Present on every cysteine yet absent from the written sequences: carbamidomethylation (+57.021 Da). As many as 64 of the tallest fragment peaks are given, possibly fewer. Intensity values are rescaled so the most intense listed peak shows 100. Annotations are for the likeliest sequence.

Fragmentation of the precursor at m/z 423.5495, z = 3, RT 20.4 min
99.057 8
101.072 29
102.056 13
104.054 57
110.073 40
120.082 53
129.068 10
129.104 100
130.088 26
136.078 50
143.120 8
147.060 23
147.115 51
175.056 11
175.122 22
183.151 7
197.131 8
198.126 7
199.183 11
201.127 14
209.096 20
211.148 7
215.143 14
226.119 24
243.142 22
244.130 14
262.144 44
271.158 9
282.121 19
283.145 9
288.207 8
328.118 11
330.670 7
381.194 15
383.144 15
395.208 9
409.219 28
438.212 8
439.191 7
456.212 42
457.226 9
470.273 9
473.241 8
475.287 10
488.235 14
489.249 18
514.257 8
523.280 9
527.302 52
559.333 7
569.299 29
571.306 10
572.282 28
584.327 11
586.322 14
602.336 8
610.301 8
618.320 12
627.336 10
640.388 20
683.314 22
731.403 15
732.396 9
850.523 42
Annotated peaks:
Q immonium 101.072
F immonium 120.082
y1-H2O 129.104
y1-NH3 130.088
Y immonium 136.078
y1 147.115
y2-H2O 244.130
y2 262.144
internal-PDD 328.118
y3 409.219
b4-H2O 438.212
b4-NH3 439.191
b4 456.212
b5 569.299
y4 572.282
y5-NH3 683.314
Top candidate: KPDDIQYFDK
Est. probability: 99%
PTMs: none; Elemental formula: C58H85N13O19; Precursor mass error: +14.3 ppm; From protein: Splicing factor 3B subunit 1 (SF3B1, O75533); Protein's organism: Homo sapiens; Peptide ends: one end was not made by the enzyme

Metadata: The sample under study is from Homo sapiens. Conditions of this sample: strain: HK-2; material: cells; treatment: sodium oxalate. Digestion: trypsin. MS2 spectra: HCD, acquired on Q Exactive.